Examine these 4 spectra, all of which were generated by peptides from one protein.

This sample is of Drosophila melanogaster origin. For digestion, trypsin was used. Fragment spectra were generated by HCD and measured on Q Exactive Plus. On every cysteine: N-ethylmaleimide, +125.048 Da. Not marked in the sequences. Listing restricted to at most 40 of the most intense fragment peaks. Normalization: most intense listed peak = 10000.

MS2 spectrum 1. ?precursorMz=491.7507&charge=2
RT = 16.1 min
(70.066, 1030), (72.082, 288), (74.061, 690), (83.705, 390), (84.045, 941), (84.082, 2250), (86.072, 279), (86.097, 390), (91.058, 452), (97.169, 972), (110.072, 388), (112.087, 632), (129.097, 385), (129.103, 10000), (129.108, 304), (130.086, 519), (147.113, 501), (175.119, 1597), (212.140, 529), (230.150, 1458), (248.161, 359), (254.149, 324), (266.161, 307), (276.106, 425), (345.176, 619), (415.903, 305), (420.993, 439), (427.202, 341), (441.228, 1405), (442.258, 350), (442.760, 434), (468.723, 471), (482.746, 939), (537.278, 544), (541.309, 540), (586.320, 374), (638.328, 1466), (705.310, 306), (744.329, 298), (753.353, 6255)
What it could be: {"TKDTNTFR": "99%"}
Annotated peaks:
a1: 74.06
K-17 immonium: 84.08
R-17 immonium: 112.09
y1: 175.12
b2-18: 212.14
b2: 230.15
b3: 345.18
y7(2+): 441.23
precursor-18(2+): 482.75
y4: 537.28
y5: 638.33
y6: 753.35

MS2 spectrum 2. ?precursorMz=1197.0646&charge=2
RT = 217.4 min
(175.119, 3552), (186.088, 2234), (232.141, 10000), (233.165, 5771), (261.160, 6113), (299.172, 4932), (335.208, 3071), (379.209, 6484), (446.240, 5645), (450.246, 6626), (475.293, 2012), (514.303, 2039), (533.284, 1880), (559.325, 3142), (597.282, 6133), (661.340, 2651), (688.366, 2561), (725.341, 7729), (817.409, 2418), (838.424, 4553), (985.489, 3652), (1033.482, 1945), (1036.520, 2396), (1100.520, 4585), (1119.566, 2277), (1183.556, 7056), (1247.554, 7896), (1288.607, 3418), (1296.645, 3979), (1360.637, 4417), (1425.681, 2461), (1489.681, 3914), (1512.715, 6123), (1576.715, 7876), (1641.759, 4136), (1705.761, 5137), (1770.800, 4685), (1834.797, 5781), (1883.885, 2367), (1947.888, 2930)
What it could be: {"FLGQLEESEIM(ox)DFLQM(ox)AFGR": "99%"}
Annotated peaks:
y1: 175.12
int. GQ: 186.09
y2: 232.14
a2: 233.17
b2: 261.16
int. LGQ: 299.17
y3: 379.21
b4: 446.24
y4: 450.25
y5-64: 533.28
b5: 559.33
y5: 597.28
y6-64: 661.34
b6: 688.37
y6: 725.34
b7: 817.41
y7: 838.42
y8: 985.49
b9: 1033.48
y9-64: 1036.52
y9: 1100.52
y10-64: 1183.56
y10: 1247.55
y11-64: 1296.65
y11: 1360.64
y12-64: 1425.68
y12: 1489.68
y13-64: 1512.72
y13: 1576.72
y14-64: 1641.76
y14: 1705.76
y15-64: 1770.80
y15: 1834.80
y16-64: 1883.89
y16: 1947.89

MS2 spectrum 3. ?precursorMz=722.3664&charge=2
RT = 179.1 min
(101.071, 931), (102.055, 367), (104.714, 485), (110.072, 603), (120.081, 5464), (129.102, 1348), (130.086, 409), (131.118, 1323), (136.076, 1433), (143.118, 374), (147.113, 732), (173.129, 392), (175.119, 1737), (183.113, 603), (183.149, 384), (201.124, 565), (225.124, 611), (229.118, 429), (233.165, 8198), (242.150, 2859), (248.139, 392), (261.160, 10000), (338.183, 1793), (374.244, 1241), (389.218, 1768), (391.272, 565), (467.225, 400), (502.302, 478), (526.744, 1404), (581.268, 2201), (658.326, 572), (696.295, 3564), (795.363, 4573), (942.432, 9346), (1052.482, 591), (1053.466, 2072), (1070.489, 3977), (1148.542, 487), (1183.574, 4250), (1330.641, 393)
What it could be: {"LFLQFVDNEYR": "99%"}
Annotated peaks:
Q immonium: 101.07
E immonium: 102.06
F immonium: 120.08
Y immonium: 136.08
y1: 175.12
a2: 233.17
int. LQ: 242.15
b2: 261.16
y2: 338.18
b3: 374.24
int. FLQ: 389.22
y3: 467.23
b4: 502.30
y8-18(2+): 526.74
y4: 581.27
y5: 696.30
y6: 795.36
y7: 942.43
y8-18: 1052.48
y8-17: 1053.47
y8: 1070.49
y9: 1183.57
y10: 1330.64

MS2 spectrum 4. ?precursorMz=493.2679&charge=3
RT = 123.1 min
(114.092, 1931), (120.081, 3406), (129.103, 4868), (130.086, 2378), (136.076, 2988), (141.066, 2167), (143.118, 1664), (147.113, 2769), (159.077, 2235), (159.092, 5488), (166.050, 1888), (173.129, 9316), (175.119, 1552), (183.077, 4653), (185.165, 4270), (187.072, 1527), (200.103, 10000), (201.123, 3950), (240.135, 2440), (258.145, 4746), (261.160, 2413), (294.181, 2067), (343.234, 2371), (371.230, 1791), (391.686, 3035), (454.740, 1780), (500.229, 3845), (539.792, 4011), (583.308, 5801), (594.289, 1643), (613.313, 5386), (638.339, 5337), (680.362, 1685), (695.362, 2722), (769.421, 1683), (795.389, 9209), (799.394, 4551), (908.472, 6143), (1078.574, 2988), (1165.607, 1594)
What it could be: {"AQLSGLIDEEKFK": "99%"}
Annotated peaks:
F immonium: 120.08
y1-18: 129.10
y1-17: 130.09
y1: 147.11
int. LS-28: 173.13
b2-17: 183.08
b2: 200.10
int. LS: 201.12
int. EK-18: 240.14
int. EK: 258.15
y2: 294.18
int. LSGL: 371.23
y7(2+): 454.74
y9(2+): 539.79
y10(2+): 583.31
y5: 680.36
y12-17(2+): 695.36
y6: 795.39
y7: 908.47
y9: 1078.57
y10: 1165.61

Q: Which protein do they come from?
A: Uncharacterized protein (Dmel\CG4554, Q9W246).